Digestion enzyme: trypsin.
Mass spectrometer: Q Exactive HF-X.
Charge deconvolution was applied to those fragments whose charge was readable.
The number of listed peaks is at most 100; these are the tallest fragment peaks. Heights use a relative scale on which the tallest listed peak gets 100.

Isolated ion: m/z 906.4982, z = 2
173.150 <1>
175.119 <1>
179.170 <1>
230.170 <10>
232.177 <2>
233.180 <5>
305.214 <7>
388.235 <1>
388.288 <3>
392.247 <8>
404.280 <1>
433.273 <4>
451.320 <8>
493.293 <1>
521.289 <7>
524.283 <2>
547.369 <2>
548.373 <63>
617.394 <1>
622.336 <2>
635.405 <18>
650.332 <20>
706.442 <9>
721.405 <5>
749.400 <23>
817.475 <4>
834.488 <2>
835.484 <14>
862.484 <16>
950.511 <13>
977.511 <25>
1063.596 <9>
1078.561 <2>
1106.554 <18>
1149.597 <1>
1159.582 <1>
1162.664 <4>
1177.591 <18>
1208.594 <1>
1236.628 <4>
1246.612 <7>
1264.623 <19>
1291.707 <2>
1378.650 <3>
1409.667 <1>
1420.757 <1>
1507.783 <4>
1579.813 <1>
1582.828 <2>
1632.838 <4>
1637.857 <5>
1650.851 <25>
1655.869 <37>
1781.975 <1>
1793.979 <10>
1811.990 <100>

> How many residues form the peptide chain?
11 residues in total.

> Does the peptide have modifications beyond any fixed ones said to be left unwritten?
Yes, the peptide is modified: a TMTpro tag on the N-terminus and a TMTpro tag on K11.

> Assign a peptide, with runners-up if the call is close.
  (tmtpro)-SEEVIDEASPK(tmtpro) - confident

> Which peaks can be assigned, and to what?
305.21 tag ion | 392.25 b1 | 451.32 y1 | 493.29 a2 | 521.29 b2 | 548.37 y2 | 617.39 y3-H2O | 622.34 a3 | 635.41 y3 | 650.33 b3 | 706.44 y4 | 721.41 a4 | 749.40 b4 | 817.48 y5-H2O | 834.49 a5 | 835.48 y5 | 862.48 b5 | 950.51 y6 | 977.51 b6 | 1063.60 y7 | 1078.56 a7 | 1106.55 b7 | 1149.60 a8 | 1159.58 b8-H2O | 1162.66 y8 | 1177.59 b8 | 1236.63 a9 | 1246.61 b9-H2O | 1264.62 b9 | 1291.71 y9 | 1420.76 y10 | 1811.99 prec

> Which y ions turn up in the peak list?
y1, y2, y3, y4, y5, y6, y7, y8, y9 and y10.

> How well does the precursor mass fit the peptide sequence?
Using the theoretical m/z of 906.4978, one obtains an error of +0.5 ppm.

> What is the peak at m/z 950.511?
m/z: 950.511 | Ion: y6 | Description: the last 6 residues (DEASPK), charge 1+

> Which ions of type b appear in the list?
b1, b2, b3, b4, b5, b6, b7, b8 and b9.